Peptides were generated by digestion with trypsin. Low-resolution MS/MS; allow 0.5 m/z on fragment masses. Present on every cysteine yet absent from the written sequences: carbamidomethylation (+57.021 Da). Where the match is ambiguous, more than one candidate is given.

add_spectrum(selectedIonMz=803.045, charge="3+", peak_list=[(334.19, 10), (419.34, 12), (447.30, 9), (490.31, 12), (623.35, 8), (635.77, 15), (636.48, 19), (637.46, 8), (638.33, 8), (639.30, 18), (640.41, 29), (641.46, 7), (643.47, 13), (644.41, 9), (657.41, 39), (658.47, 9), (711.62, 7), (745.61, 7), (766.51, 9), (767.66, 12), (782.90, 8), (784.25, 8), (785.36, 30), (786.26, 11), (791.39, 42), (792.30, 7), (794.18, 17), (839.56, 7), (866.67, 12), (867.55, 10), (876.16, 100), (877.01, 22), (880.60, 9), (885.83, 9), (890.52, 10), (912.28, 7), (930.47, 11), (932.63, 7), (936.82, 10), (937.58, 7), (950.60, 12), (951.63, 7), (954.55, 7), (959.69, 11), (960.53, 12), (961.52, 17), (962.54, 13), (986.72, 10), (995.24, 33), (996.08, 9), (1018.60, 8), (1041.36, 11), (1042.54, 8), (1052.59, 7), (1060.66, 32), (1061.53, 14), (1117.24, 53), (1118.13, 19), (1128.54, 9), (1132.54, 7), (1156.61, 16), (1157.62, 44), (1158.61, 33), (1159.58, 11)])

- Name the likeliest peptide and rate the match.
  #1 QTVTNIPGSSFFSSDDSFAMIR, 0.99

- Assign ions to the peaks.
  y3+ +MIR at 419.34; y4+ +A at 490.31; y7+ +DSF at 839.56; y8+ +D at 954.55; y9+ +S at 1041.36; y10+ +S at 1128.54; y11++ +F at 638.33; y16++ at 876.16; y17++ +I at 932.63; b6+ at 657.41; b11+ at 1132.54; b15++ at 785.36; b17++ +DS at 885.83; b18++ +F at 959.69; b19++ +A at 995.24; b20++ +M at 1060.66; b21++ +I at 1117.24; b6-H2O+ at 639.30; b18-H2O++ at 950.60; b12++ or b6-NH3+ at 640.41; b6+ isotope at 658.47; y9+ isotope at 1042.54

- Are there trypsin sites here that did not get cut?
  Zero.

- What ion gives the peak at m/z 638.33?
  m/z 638.33 is assigned as y11++, that is, the last 11 residues (FSSDDSFAMIR), charge 2+.